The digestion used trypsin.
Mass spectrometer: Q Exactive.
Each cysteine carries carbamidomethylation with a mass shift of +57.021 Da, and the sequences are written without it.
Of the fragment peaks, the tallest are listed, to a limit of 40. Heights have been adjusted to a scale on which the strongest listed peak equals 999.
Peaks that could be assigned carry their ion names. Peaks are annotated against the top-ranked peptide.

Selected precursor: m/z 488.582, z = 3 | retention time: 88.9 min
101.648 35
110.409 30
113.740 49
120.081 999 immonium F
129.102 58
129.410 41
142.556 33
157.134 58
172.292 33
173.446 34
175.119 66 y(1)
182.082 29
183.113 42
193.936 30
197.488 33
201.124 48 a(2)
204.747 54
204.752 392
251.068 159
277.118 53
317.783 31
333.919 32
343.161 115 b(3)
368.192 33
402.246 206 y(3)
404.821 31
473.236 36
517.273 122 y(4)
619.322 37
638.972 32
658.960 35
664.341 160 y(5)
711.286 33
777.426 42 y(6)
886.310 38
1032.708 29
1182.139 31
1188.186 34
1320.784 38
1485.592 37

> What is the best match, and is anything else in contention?
LDNLCAIFDINR - 99%